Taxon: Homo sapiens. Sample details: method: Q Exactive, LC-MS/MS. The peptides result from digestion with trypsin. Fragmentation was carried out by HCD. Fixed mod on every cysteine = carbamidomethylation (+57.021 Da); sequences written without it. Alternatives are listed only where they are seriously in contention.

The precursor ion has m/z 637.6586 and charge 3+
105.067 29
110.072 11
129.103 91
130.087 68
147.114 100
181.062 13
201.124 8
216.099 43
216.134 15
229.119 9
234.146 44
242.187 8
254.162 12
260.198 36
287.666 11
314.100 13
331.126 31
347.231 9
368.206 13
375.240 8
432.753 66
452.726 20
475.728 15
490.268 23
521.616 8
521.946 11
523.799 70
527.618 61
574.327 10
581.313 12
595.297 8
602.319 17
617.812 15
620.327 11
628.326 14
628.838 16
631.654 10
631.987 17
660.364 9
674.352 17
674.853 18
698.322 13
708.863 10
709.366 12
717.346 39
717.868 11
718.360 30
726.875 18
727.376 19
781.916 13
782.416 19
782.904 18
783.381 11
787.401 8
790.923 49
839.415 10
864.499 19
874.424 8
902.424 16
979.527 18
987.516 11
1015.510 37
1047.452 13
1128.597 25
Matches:
- SQDPRNPHN(deam)DRFVLSK: secure
Formula: C81H127N27O27
Share of listed intensity explained: 59%
Bond coverage: 9 of 15
Fragment ions: 110.072 imm(H); 129.103 y1-H2O; 130.087 y1-NH3; 147.114 y1; 201.124 LS internal; 216.099 b2; 216.134 y2-H2O; 234.146 y2; 254.162 PR internal; 314.100 b3-NH3; 331.126 b3; 347.231 y3; 368.206 PRN internal; 375.240 y6^2+; 432.753 y7^2+; 490.268 y8^2+; 527.618 y13^3+; 602.319 PRNPH internal; 631.654 precursor-H2O^3+; 631.987 precursor-NH3^3+; 698.322 b6; 717.346 PRNPHN(deam) internal; 781.916 y13-H2O^2+; 782.416 y13-NH3^2+; 790.923 y13^2+; 839.415 b14^2+; 864.499 y7; 874.424 b15-NH3^2+; 979.527 y8